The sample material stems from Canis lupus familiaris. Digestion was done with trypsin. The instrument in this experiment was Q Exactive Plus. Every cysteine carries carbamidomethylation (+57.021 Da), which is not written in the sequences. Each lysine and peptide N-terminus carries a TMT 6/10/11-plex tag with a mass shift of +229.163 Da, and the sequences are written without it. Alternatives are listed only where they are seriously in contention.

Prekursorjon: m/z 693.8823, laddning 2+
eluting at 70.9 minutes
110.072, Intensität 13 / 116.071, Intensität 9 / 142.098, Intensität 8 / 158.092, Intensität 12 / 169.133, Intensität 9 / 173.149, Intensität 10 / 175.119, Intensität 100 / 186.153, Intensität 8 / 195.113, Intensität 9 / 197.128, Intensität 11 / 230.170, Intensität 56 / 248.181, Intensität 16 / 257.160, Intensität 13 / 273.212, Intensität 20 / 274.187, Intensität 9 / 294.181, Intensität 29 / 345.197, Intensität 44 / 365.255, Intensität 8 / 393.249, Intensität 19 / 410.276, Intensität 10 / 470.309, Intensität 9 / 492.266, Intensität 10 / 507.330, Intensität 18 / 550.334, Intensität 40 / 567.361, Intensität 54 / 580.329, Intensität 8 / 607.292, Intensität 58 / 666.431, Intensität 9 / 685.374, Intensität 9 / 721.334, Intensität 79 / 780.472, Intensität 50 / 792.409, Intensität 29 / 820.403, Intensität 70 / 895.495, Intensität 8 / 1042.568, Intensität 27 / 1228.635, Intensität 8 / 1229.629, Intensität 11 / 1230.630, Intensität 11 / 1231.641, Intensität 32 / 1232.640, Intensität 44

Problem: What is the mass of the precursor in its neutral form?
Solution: Subtract 1.00728 from the m/z and multiply the result by 2: 1385.750 Da.

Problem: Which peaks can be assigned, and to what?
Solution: 175.119 [y1 +R], 274.187 [y2 +V], 470.309 [y4 +PV], 567.361 [y5 +P], 666.431 [y6 +V], 780.472 [y7 +N], 895.495 [y8 +D], 1042.568 [y9 +F], 345.197 [b1 +D], 492.266 [b2 +F], 607.292 [b3 +D], 721.334 [b4 +N], 820.403 [b5 +V], 158.092 [y1-NH3], 257.160 [y2-NH3], 550.334 [y5-NH3], 792.409 [a5], 685.374 [precursor-NH3++], 169.133 [VP-CO internal], 195.113 [PP internal], 197.128 [VP internal], 294.181 [VPP internal], 393.249 [VPPV internal], 230.170 [intact tag]

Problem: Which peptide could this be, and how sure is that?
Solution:
  DFDNVPPVVR 99%

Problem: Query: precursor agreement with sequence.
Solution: Theoretical m/z 693.8826; mass error -0.4 ppm.

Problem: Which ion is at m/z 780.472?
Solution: The ion y7 gives the peak at m/z 780.472; it corresponds to the last 7 residues (NVPPVVR), charge 1+.